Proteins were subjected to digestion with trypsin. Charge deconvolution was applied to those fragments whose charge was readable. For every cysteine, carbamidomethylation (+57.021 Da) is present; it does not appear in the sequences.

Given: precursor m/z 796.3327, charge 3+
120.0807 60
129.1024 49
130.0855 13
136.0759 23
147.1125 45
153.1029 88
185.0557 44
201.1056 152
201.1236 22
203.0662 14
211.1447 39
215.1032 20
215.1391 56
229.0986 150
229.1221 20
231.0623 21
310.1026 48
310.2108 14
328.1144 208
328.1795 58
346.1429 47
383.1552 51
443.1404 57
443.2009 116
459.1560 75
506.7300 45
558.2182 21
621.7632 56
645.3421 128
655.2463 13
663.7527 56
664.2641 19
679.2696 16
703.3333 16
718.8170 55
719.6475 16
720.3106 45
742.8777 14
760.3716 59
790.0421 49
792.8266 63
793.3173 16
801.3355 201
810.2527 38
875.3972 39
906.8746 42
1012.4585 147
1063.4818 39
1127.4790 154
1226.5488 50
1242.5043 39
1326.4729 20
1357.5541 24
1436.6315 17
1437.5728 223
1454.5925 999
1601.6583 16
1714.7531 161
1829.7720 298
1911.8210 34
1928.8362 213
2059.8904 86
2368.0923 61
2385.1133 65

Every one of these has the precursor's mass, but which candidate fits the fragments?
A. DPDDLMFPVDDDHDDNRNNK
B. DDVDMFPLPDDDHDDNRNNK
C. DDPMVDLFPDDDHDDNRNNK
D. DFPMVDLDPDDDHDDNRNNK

(C)
Totals of matched b and y ions: 14 for A, 13 for B, 22 for C and 12 for D.

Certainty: 99%
Peaks accounted for:
120.0807 → imm F
129.1024 → y1-H2O
130.0855 → y1-NH3
147.1125 → y1
201.1056 → int(PM-CO)
203.0662 → a2
215.1032 → int(VD)
229.0986 → int(PM)
231.0623 → b2
310.1026 → b3-H2O
328.1144 → b3
346.1429 → int(MVD)
443.1404 → int(PDDD)
459.1560 → b4
506.7300 → y8++
558.2182 → b5
621.7632 → y10++
645.3421 → y5
655.2463 → b6-H2O
679.2696 → y11++
719.6475 → y18+++
760.3716 → y6
792.8266 → y13-NH3++
801.3355 → y13++
875.3972 → y7
906.8746 → y15-NH3++
1012.4585 → y8
1127.4790 → y9
1242.5043 → y10
1357.5541 → y11
1437.5728 → y12-NH3
1454.5925 → y12
1601.6583 → y13
1714.7531 → y14
1829.7720 → y15
1911.8210 → y16-NH3
1928.8362 → y16
2059.8904 → y17